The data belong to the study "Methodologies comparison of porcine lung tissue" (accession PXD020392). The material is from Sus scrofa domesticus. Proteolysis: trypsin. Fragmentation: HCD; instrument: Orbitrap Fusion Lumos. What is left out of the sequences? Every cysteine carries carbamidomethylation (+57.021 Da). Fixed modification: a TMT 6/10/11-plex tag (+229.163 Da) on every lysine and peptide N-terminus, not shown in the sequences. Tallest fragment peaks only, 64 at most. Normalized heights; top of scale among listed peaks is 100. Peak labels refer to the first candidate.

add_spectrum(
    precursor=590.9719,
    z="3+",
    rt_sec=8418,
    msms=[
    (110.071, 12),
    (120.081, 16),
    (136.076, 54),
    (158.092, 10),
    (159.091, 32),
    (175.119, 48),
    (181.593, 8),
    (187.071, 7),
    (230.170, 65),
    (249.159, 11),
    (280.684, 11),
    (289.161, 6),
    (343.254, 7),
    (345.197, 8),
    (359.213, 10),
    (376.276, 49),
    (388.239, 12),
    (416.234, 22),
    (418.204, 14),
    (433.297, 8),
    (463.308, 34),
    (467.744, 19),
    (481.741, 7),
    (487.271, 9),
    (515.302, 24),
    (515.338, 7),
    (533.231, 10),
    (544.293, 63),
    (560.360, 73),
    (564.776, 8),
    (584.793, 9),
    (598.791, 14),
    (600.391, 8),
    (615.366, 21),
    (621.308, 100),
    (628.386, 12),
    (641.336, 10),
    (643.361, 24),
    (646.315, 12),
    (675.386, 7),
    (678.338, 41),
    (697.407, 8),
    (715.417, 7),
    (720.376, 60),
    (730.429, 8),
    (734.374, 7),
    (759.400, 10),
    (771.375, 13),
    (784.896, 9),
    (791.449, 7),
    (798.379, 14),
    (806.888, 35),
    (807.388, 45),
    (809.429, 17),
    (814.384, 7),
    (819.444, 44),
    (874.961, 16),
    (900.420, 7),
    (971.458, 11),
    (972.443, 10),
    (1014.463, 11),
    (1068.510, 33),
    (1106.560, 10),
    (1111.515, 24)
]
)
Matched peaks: 175.12 = y1 +R, 809.43 = y6, 564.78 = y9++ +PAE(na), 678.34 = y12++ +AGV, 416.23 = b2 +GE, 487.27 = b3 +A, 544.29 = b4 +G, 643.36 = b5 +V, 158.09 = y1-NH3, 1014.46 = y8-NH3, 1111.52 = y9-NH3, 388.24 = a2, 615.37 = a5, 120.08 = imm F, 159.09 = imm W, 230.17 = cleaved tag
Interpretation: GEAGVPAEFSIWTR and a sodium ion in place of a proton (+21.982 Da), position not fixed by the fragments
Estimated confidence: 0.40
Next best: none of these (0.60)
Observed mass: 1769.894 Da